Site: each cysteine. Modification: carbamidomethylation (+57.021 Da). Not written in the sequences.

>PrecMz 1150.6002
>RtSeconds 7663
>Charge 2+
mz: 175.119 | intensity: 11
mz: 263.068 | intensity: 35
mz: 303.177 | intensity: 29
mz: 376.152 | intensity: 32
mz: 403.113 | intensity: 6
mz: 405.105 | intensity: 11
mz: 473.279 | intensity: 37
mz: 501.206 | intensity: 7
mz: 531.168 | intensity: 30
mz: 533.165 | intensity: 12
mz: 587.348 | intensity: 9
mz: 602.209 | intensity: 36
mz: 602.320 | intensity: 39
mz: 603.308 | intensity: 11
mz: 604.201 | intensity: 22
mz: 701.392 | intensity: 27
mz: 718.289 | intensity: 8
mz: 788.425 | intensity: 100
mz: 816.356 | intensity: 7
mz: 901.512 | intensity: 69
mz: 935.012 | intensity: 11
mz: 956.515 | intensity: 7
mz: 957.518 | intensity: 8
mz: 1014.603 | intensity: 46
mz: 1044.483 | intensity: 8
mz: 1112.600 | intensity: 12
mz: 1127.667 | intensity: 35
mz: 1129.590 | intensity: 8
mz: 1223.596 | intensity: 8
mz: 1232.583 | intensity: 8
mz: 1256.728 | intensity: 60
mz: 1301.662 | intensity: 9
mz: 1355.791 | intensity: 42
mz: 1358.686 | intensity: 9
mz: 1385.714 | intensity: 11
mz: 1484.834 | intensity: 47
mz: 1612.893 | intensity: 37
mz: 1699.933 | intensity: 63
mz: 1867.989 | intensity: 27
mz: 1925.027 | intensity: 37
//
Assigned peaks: 303.177 y2, 473.279 y4, 602.320 y5, 701.392 y6, 788.425 y7, 901.512 y8, 1014.603 y9, 1127.667 y10, 1256.728 y11, 1355.791 y12, 1484.834 y13, 1612.893 y14, 1699.933 y15, 1867.989 y17, 1925.027 y18, 263.068 b2, 376.152 b3, 816.356 b8, 1044.483 b10
Top candidate: M(+15.99)DLGPASQEVELLLSVEGIRQ
Confidence in the match: 90%
Formula: C98H166N26O35S
Explained intensity: 75%
Bonds covered: 16 of 20
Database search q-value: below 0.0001
Source protein: UPF0312 protein PA0423 (PA0423, Q9I690)
Residues: 171-191
Protein's organism: Pseudomonas aeruginosa
Observed mass: 2299.186 Da
Order not fixed by the main ion series: M1-D2, P5-A6, G18-I19, R20-Q21

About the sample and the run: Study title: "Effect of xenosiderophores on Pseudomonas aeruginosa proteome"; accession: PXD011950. organism=Pseudomonas aeruginosa PAO1. Sample details: strain: PAO1; material: cell lysate; medium: iron-starvation medium. Protease used: trypsin. Analysis was carried out on Q Exactive.